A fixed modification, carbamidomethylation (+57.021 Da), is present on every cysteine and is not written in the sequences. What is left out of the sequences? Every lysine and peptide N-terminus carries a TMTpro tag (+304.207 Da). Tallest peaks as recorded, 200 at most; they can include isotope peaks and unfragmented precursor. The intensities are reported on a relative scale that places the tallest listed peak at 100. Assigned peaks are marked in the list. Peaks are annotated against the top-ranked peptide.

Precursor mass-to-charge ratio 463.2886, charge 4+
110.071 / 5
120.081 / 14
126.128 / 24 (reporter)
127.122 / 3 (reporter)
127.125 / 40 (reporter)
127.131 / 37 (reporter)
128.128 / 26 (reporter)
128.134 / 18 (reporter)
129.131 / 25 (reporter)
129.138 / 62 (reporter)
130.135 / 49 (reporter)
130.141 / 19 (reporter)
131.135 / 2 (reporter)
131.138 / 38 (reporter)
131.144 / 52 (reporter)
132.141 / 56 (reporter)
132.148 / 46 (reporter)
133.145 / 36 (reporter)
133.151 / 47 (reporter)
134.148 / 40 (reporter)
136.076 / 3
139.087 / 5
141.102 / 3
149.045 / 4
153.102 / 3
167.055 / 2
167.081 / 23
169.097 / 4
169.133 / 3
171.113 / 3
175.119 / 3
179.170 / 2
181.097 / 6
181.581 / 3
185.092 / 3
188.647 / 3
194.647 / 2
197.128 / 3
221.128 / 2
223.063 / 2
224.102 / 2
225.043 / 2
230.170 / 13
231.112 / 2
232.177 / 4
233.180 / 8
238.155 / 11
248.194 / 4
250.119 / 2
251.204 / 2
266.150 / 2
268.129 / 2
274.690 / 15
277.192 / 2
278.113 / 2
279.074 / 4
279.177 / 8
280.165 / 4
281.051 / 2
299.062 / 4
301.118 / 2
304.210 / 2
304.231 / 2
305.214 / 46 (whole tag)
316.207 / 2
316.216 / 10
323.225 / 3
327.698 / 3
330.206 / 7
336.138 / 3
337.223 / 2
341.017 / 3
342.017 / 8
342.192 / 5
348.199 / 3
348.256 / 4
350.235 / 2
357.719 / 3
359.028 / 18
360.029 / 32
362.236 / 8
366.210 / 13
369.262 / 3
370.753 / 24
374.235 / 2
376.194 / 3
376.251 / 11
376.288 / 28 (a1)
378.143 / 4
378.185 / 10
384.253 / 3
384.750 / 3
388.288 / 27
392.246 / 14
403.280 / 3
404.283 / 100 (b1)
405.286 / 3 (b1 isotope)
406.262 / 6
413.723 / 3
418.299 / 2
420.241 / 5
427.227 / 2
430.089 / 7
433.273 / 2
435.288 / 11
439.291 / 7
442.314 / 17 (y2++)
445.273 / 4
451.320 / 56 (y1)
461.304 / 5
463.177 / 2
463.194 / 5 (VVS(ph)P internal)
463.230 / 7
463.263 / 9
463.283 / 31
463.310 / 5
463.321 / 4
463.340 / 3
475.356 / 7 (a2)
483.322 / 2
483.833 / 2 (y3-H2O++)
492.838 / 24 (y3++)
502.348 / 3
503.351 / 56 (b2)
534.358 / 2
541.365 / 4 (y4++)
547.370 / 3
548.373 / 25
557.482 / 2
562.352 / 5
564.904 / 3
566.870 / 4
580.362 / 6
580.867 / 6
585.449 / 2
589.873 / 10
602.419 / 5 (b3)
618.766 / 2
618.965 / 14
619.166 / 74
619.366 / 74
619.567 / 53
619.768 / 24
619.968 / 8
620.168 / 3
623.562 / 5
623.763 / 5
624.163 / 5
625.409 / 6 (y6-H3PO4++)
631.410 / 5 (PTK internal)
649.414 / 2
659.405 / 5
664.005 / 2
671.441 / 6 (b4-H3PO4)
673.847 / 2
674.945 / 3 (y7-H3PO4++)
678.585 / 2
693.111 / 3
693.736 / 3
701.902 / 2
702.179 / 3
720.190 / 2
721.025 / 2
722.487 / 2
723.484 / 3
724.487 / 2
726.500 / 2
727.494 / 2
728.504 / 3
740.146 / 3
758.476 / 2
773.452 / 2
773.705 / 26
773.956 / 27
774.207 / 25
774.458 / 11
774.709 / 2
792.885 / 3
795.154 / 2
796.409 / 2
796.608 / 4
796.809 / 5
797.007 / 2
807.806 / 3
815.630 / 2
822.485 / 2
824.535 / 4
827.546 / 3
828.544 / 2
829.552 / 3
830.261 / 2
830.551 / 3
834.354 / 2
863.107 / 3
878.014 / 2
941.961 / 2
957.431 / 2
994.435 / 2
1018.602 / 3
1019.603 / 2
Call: VVVS(ph)PTKK [99%]
Monoisotopic mass: 1849.1260 Da; Mass error: -0.4 ppm; Matched intensity: 47%; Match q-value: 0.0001; Observed mass: 1849.125 Da; Order not fixed by the main ion series: none

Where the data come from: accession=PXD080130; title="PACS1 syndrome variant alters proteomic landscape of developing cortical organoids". The origin of the sample is Homo sapiens. Sample details: material: cortical organoids. The protease used was trypsin. Instrument: Orbitrap Fusion Lumos; fragmentation: HCD.